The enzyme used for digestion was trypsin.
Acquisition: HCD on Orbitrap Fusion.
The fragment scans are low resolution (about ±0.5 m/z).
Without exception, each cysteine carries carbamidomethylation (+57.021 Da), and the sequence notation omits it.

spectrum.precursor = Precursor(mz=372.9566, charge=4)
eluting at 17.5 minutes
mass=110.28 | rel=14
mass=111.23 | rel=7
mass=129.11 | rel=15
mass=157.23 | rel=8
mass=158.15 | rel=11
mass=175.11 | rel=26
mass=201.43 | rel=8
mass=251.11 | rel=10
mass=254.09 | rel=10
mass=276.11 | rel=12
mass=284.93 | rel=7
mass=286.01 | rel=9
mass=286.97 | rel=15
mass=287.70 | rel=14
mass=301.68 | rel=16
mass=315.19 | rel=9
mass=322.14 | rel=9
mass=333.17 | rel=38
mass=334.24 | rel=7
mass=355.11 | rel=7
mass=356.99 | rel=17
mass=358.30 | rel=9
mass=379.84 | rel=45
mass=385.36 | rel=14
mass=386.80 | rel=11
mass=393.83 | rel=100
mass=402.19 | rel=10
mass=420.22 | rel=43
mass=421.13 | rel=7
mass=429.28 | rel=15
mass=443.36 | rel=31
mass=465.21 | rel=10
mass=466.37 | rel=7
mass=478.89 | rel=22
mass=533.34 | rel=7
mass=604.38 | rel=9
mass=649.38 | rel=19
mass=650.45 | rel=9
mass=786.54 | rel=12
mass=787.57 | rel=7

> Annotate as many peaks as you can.
175.11 -> y1 +R, 276.11 -> y2 +T, 333.17 -> y3 +G, 420.22 -> y4 +S, 533.34 -> y5 +L, 604.38 -> y6 +A, 322.14 -> b3 +ALH, 649.38 -> b7, 786.54 -> b8 +H, 393.83 -> b8++, 443.36 -> b9++ +V, 478.89 -> b10++ +A, 315.19 -> y3-H2O, 402.19 -> y4-H2O, 421.13 -> y4 isotope, 650.45 -> b7 isotope, 787.57 -> b8 isotope

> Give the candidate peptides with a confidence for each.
{"ALHAQGAHVALSGTR": "almost certain, 99%"}